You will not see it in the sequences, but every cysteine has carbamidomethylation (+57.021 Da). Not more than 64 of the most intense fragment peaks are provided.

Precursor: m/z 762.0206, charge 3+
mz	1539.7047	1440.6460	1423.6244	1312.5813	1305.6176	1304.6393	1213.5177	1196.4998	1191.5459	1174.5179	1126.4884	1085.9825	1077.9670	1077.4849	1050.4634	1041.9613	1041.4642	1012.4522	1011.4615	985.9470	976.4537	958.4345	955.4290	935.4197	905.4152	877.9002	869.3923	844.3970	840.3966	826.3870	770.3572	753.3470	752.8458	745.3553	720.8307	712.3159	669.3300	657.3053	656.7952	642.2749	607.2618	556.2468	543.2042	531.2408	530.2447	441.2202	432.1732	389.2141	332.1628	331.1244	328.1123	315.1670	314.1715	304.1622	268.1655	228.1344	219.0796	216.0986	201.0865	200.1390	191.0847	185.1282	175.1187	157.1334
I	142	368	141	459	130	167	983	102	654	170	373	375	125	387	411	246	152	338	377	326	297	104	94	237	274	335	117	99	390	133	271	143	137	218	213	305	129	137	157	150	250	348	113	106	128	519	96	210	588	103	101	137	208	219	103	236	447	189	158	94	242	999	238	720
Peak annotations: 157.1334: a(2) | 175.1187: y(1) | 185.1282: b(2) | 200.1390: int. QV-28 | 201.0865: int. AE | 216.0986: int. SQ | 228.1344: int. QV | 304.1622: y(2) | 314.1715: b(3) | 315.1670: int. SQV | 331.1244: int. DSQ | 432.1732: int. TDSQ | 441.2202: y(3) | 530.2447: b(5) | 556.2468: y(4) | 607.2618: y(11)(2+) | 656.7952: y(12)(2+) | 669.3300: y(5) | 712.3159: y(13)-17(2+) | 720.8307: y(13)(2+) | 770.3572: y(14)(2+) | 826.3870: b(8)-18 | 840.3966: y(7) | 844.3970: b(8) | 869.3923: y(16)-17(2+) | 877.9002: y(16)(2+) | 935.4197: y(17)(2+) | 955.4290: y(8) | 985.9470: y(18)(2+) | 1012.4522: y(9) | 1041.4642: y(19)-18(2+) | 1041.9613: y(19)-17(2+) | 1050.4634: y(19)(2+) | 1085.9825: y(20)(2+) | 1126.4884: y(10) | 1196.4998: y(11)-17 | 1213.5177: y(11) | 1312.5813: y(12) | 1423.6244: y(13)-17 | 1440.6460: y(13) | 1539.7047: y(14)
First choice: IAETDSQVQVSNGN(deam)GNIDHER (0.50); IAETDSQVQVSN(deam)GNGNIDHER (0.45)
Localization is not certain.
Protein's organism: Nasonia vitripennis; Neutral mass: 2283.040 Da

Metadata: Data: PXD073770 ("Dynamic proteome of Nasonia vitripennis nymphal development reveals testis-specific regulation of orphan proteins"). Origin (species): Nasonia vitripennis. Peptides were generated by digestion with trypsin. Spectrometer: Q Exactive HF.